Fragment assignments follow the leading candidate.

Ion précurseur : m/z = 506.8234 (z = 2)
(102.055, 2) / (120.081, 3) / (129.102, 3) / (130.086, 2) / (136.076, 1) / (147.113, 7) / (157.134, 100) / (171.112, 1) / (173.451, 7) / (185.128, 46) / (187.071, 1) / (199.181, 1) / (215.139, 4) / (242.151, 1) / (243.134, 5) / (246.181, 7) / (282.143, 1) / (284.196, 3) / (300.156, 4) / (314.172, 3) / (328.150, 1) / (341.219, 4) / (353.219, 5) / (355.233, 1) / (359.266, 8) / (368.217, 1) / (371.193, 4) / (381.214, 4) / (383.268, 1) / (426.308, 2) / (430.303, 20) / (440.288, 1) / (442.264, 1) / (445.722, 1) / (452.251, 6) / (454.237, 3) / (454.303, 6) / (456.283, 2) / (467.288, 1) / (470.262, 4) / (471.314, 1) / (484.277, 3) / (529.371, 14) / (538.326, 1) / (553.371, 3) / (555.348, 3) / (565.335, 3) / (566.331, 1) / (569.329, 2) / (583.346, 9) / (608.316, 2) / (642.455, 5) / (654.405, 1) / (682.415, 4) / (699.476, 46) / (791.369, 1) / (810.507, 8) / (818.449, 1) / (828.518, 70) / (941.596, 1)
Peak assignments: 147.11 y1 +K, 246.18 y2 +V, 359.27 y3 +L, 430.30 y4 +A, 529.37 y5 +V, 642.46 y6 +L, 699.48 y7 +G, 828.52 y8 +E, 941.60 y9 +L, 185.13 b2 +AL, 314.17 b3 +E, 371.19 b4 +G, 484.28 b5 +L, 583.35 b6 +V, 129.10 y1-H2O, 130.09 y1-NH3, 810.51 y8-H2O, 565.34 b6-H2O, 157.13 a2, 456.28 a5, 555.35 a6, 171.11 int GL, 187.07 int EG, 215.14 int LE-CO, 243.13 int LE, 282.14 int LEG-H2O, 284.20 int LVA, 300.16 int LEG, 341.22 int GLVA, 383.27 int VALV, 102.06 immonium E
First choice: ALEGLVALVK (firm, 99%)
PTMs: none
Theoretical neutral mass: 1011.6328 Da
Precursor error: -0.6 ppm
Cleavages seen: 9 of 9
From protein: Xanthine phosphoribosyltransferase (xpt, C0DAE5)
Position in protein: 166-175
Taxon: [Clostridium] asparagiforme
Observed mass: 1011.632 Da

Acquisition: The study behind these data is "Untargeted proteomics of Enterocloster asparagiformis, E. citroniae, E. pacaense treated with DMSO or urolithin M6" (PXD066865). Experimental condition: material: cell lysate; treatment: vehicle (DMSO); time: 4 h. Protease for the digest: trypsin. Source instrument: Orbitrap Fusion.